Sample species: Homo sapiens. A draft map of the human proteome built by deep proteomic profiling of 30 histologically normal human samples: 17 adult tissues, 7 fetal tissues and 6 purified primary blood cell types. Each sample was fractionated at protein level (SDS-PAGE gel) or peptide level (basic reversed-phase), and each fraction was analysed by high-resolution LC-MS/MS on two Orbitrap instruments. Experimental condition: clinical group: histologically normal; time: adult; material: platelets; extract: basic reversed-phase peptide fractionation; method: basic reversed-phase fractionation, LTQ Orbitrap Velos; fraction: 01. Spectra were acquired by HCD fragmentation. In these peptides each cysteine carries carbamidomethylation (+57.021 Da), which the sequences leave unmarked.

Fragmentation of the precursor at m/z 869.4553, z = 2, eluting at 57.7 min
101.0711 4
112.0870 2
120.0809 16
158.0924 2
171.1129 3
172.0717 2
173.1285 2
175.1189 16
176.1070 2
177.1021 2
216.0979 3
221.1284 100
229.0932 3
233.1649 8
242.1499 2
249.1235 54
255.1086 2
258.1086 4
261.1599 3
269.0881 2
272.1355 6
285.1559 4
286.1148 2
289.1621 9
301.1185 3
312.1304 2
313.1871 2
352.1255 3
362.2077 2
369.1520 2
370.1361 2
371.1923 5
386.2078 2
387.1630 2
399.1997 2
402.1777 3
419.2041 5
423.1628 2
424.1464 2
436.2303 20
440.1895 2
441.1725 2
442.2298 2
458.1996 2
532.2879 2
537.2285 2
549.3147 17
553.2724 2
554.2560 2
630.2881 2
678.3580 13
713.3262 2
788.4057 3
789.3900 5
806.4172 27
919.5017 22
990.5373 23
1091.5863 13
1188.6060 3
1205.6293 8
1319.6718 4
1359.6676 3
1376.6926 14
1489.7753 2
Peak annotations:
221.13	a2
249.12	b2
806.42	y6
990.54	y8
919.50	y7
436.23	y3
549.31	y4
120.08	immonium F
175.12	y1
1376.69	y12
678.36	y5
1091.59	y9
289.16	y2
1205.63	y10
233.16	internal FI-CO
272.14	y2-NH3
371.19	internal IQE
419.20	y3-NH3
789.39	y6-NH3
258.11	internal QE
101.07	immonium Q
285.16	internal IGN
1319.67	y11
1359.67	y12-NH3
216.10	internal NT
261.16	internal FI
1188.61	y10-NH3
229.09	internal NN
171.11	internal IG
788.41	y6-H2O
172.07	internal GN
1489.78	y13
442.23	internal AIQE
532.29	y4-NH3
387.16	internal GNNT
242.15	internal IQ
158.09	y1-NH3
362.21	b3
286.11	internal GNN
399.20	internal IGNN
112.09	immonium R-NH3
313.19	internal AIQ
630.29	b6-NH3
Match: TFIGNNTAIQEIFNR, 0.99
Formula: C77H120N22O24 | Backbone bonds with an ion: 13 of 14 | Protein match: Tubulin beta-1 chain (TUBB1, Q9H4B7) | Residues: 366-380 | Taxon: Homo sapiens | Observed mass: 1736.896 Da | Order taken from the database: T1-F2